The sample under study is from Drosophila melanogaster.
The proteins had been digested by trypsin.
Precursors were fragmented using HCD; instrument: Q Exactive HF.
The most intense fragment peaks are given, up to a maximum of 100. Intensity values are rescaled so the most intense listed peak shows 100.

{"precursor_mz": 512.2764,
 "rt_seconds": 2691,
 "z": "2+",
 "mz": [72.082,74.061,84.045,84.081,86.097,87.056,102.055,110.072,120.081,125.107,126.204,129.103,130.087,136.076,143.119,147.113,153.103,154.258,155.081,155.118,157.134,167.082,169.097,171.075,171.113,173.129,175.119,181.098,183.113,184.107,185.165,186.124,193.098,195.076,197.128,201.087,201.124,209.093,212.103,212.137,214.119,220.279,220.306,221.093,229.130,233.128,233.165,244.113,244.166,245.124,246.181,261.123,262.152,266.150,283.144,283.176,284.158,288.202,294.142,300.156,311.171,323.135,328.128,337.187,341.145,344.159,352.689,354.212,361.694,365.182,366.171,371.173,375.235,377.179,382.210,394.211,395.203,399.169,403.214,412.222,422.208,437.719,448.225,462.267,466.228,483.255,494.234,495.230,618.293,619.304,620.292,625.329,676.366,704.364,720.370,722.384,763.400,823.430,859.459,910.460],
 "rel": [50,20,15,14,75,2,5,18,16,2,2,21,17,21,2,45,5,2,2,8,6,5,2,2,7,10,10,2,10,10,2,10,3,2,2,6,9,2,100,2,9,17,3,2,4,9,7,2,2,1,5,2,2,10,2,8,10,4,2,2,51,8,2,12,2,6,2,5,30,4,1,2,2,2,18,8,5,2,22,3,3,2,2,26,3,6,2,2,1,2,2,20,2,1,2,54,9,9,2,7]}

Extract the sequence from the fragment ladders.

With a charge of 2+, the precursor at m/z 512.2764 amounts to 1022.538 Da as a neutral molecule.

y ladder (C-terminus first), start = water + proton (19.018):
y1 175.119: +156.101 = R
y2 262.152: +87.033 = S
y3 375.235: +113.083 = L/I
y4 462.267: +87.032 = S
y5 625.329: +163.062 = Y
y6 722.384: +97.055 = P
y7 823.430: +101.046 = T
y8 910.460: +87.030 = S
From the final y ion to the full peptide (MH+): 113.09 = L/I

The spectrum matches LSTPYSISR, whose calculated mass is 1022.540 Da. The ladders do not distinguish L from I.

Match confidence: 99%
Ion assignments:
ion	m/z
imm. L/I	86.097
y6	722.384
y6^2	361.694
y4	462.267
y7-18^2	403.214
imm. Y	136.076
y5	625.329
imm. T	74.061
b2-18	183.113
y1	175.119
a2	173.129
b3-18	284.158
b2	201.124
y7	823.430
y8	910.460
y7^2	412.222
y3	375.235
y2	262.152
y6-18^2	352.689
y2-17	245.124
y6-18	704.364